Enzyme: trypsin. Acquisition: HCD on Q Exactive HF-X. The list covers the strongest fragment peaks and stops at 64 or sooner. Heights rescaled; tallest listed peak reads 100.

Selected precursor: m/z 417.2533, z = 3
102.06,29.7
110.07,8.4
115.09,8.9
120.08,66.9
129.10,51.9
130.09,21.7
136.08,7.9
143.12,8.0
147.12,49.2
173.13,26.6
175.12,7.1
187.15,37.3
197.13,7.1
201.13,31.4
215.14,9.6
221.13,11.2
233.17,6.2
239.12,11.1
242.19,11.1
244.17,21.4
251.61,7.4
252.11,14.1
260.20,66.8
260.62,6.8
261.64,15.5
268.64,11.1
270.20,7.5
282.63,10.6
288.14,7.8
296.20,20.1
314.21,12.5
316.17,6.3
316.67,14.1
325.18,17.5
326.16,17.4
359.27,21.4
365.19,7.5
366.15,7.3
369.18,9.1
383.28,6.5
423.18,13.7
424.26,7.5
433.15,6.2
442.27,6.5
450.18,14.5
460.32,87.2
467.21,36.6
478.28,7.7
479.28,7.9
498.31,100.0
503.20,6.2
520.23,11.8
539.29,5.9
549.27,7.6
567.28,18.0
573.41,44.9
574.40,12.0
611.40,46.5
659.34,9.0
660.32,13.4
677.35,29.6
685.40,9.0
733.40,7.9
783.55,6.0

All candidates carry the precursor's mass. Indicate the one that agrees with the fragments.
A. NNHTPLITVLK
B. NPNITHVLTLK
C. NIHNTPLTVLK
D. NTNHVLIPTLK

A
Number of matched b and y ions: 8 for A, 3 for B, 6 for C and 4 for D.

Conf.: 0.99
Ion assignments:
  460.32 y4+
  260.20 y2+
  129.10 y1-H2O+
  147.12 y1+
  573.41 y5+
  467.21 b4+
  677.35 b6+
  130.09 y1-NH3+
  359.27 y3+
  296.20 int. ITV-H2O
  450.18 b4-NH3+
  660.32 b6-NH3+
  314.21 int. ITV
  242.19 y2-H2O+
  282.63 b5++
  659.34 b6-H2O+
  110.07 imm. H
  783.55 y7+